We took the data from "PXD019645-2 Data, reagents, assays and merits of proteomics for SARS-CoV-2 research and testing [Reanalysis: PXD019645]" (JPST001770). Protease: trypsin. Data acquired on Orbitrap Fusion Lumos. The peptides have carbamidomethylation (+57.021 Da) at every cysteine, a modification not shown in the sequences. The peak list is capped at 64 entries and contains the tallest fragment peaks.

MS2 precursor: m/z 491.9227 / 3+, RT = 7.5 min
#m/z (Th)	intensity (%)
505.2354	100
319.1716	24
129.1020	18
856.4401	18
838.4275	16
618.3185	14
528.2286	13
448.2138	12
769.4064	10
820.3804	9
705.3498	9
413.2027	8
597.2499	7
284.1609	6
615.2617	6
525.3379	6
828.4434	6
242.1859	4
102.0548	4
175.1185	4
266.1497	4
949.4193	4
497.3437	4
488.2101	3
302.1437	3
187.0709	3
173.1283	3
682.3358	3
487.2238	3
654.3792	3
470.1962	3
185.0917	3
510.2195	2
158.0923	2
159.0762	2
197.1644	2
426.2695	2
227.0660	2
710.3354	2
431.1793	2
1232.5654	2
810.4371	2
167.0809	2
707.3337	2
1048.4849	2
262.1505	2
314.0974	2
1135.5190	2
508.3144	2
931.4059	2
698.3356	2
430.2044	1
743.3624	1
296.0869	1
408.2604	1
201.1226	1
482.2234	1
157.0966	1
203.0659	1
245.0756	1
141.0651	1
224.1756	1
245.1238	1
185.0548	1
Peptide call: KIPSVEDSLGEGSR
Probability correct: 0.99
Could also be: none close
Modified residues: none; Elemental formula: C61H104N18O24; Mass error: -0.6 ppm; Backbone bonds with an ion: 12 of 13; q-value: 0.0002; Residues the ladder does not order: K1-I2
Peak annotations: 102.0548 E immonium, 157.0966 internal PS-CO, 158.0923 y1-NH3, 159.0762 internal GE-CO, 167.0809 internal PS-H2O, 173.1283 internal SL-CO, 175.1185 y1, 185.0548 internal DS-H2O, 185.0917 internal PS, 187.0709 internal GE, 201.1226 internal SL, 203.0659 internal DS, 224.1756 b2-H2O, 227.0660 internal ED-H2O, 242.1859 b2, 245.0756 internal ED, 245.1238 y2-NH3, 262.1505 y2, 266.1497 internal PSV-H2O, 284.1609 internal PSV, 302.1437 y3-NH3, 319.1716 y3, 408.2604 b4-H2O, 413.2027 internal PSVE, 426.2695 b4, 430.2044 y4-H2O, 431.1793 internal SVED, 448.2138 y4, 487.2238 y5-H2O, 488.2101 y5-NH3, 497.3437 a5, 505.2354 y5, 508.3144 b5-NH3, 525.3379 b5, 528.2286 internal PSVED, 615.2617 internal PSVEDS, 618.3185 y6, 654.3792 b6, 705.3498 y7, 769.4064 b7, 820.3804 y8, 828.4434 a8, 838.4275 b8-H2O, 856.4401 b8, 931.4059 y9-H2O, 949.4193 y9, 1048.4849 y10, 1135.5190 y11, 1232.5654 y12